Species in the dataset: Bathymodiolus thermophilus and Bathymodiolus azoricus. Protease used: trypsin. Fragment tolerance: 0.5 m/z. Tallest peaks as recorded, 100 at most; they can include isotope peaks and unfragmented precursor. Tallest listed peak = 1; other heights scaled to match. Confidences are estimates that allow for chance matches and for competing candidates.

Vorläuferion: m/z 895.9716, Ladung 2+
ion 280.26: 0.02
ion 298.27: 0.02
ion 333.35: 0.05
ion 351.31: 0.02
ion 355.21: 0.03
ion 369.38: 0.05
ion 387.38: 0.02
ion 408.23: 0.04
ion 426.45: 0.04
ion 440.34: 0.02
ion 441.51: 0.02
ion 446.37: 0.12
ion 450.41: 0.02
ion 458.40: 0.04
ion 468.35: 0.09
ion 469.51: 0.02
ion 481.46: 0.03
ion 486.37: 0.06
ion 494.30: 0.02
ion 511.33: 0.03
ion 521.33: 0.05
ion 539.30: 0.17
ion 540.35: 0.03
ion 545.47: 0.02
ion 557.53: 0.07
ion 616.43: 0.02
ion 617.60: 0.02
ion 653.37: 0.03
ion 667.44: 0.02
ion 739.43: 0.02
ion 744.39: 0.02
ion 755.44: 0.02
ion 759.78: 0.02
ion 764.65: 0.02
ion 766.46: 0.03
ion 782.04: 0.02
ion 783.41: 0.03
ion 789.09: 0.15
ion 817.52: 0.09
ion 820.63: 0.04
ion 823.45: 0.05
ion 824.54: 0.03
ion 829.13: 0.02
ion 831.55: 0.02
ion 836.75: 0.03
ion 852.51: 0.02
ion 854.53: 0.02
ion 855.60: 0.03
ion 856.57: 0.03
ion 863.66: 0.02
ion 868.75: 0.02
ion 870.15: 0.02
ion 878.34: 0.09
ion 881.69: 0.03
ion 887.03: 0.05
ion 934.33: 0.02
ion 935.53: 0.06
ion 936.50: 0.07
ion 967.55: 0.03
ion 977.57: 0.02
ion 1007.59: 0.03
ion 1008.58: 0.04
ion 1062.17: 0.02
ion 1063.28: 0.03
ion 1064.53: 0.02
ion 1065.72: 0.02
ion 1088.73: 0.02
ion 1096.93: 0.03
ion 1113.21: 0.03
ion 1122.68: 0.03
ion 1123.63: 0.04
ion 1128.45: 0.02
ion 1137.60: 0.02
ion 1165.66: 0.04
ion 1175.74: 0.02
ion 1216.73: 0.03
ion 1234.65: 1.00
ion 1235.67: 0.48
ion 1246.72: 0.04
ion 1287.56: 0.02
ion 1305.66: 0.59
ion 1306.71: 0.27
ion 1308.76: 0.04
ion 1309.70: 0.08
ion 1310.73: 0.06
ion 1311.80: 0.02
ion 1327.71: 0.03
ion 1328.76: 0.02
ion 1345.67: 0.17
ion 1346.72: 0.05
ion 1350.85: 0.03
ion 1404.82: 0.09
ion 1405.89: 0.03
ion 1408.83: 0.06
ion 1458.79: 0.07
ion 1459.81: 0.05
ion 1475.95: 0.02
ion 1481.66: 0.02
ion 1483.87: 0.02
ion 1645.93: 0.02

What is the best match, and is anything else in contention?
TITAVAPDSDGFAVIWK
Confidence: almost certain

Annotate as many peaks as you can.
333.35: y2, 446.37: y3, 616.43: y5, 820.63: y7, 935.53: y8, 1234.65: y11, 1305.66: y12, 653.37: y12++, 1404.82: y13, 1475.95: y14, 789.09: y15++, 387.38: b4, 486.37: b5, 557.53: b6, 1175.74: b12, 1246.72: b13, 1345.67: b14, 1216.73: y11-H2O, 298.27: b3-H2O, 369.38: b4-H2O, 468.35: b5-H2O, 539.30: b6-H2O, 1327.71: b14-H2O, 458.40: a5, 887.03: parent-H2O++, 469.51: b5-H2O iso1, 1235.67: y11 iso1, 1306.71: y12 iso1, 1328.76: b14-H2O iso1, 1346.72: b14 iso1, 1405.89: y13 iso1

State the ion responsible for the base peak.
m/z: 1234.65 | Ion: y11 | Description: the last 11 residues (PDSDGFAVIWK), charge 1+

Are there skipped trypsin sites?
No missed cleavages.